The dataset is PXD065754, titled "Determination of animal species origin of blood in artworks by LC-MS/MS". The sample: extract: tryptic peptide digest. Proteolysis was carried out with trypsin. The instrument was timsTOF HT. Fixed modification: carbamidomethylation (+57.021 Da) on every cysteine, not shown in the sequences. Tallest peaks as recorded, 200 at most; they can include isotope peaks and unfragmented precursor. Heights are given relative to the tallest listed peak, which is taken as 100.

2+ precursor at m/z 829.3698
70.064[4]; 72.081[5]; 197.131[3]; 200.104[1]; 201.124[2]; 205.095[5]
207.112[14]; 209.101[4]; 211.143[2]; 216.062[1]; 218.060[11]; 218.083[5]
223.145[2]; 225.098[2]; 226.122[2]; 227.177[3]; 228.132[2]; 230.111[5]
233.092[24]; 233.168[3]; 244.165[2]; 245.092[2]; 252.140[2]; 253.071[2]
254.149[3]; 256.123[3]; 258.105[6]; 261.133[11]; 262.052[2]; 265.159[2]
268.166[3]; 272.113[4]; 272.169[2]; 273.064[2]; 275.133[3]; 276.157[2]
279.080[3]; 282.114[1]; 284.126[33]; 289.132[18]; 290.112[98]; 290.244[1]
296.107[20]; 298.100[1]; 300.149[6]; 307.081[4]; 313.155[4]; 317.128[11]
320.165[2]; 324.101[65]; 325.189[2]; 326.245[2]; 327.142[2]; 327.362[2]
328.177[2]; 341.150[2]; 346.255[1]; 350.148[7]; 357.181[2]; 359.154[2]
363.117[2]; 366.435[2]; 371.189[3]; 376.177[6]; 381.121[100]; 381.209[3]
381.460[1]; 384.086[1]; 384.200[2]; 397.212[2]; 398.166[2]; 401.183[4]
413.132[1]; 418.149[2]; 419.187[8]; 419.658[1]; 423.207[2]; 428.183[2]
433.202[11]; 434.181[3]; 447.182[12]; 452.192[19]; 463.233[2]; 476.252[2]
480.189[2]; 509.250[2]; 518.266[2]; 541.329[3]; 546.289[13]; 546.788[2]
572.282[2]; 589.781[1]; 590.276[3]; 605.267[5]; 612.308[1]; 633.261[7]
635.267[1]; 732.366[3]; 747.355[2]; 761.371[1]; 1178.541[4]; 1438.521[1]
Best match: YCGVPGEYWLGNDK
Confidence: 0.99
Competing matches: nothing close
Modified residues: only the fixed ones; Theoretical neutral mass: 1656.7242 Da; Matched intensity: 42%; Backbone bonds with an ion: 7 of 13; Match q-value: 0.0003; From protein: Fibrinogen beta chain (FGB, A0ABI7Z0Z5); Protein positions: 355-368; Species: Felis catus; Neutral mass: 1656.725 Da; Order not fixed by the main ion series: Y1-C2, P5-Y8, N12-K14
Interpreted peaks:
376.177,y3 +NDK
433.202,y4 +G
546.289,y5 +L
732.366,y6 +W
1178.541,y10
589.781,y10²⁺
324.101,b2 +YC
381.121,b3 +G
480.189,b4 +V
359.154,y3-NH3
363.117,b3-H2O
296.107,a2
452.192,a4
254.149,GVP internal
317.128,CGV internal
447.182,PGEY internal
463.233,YWL internal
633.261,PGEYW internal
70.064,imm(P)
72.081,imm(V)